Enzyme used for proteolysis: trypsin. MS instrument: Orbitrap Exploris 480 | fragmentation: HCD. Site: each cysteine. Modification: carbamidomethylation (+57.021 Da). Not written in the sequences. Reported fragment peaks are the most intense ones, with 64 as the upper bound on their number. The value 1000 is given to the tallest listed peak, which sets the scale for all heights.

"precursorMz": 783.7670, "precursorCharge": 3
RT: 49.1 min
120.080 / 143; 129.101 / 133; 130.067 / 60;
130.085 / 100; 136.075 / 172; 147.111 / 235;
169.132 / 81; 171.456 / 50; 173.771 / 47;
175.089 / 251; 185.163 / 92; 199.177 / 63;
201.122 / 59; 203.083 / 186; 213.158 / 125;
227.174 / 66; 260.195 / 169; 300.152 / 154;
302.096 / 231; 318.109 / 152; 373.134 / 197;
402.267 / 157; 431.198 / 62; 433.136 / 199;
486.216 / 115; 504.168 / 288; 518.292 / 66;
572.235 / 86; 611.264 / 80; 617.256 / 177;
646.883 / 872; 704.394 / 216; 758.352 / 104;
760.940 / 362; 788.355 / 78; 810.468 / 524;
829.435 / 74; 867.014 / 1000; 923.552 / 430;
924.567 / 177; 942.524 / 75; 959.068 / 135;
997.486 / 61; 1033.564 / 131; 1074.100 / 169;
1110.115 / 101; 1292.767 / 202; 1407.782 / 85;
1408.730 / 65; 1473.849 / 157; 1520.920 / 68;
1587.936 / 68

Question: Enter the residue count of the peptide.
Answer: Number of residues: 22.

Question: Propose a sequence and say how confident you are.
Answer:
1. MADDAIIVLDPVNRPVIDAALK	0.99

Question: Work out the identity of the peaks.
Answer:
147.11 → y1
260.20 → y2
402.27 → y4
1292.77 → y12
646.88 → y12^2
1407.78 → y13
704.39 → y13^2
760.94 → y14^2
810.47 → y15^2
867.01 → y16^2
923.55 → y17^2
959.07 → y18^2
1074.10 → y20^2
203.08 → b2
318.11 → b3
433.14 → b4
504.17 → b5
617.26 → b6
129.10 → y1-H2O
130.09 → y1-NH3
175.09 → a2
185.16 → internal-IV-CO
199.18 → internal-II-CO
213.16 → internal-IV
227.17 → internal-II
300.15 → internal-DAI
302.10 → internal-ADD
373.13 → internal-ADDA

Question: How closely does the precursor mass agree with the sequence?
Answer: Since the calculated m/z is 783.7664, the error works out to +0.8 ppm.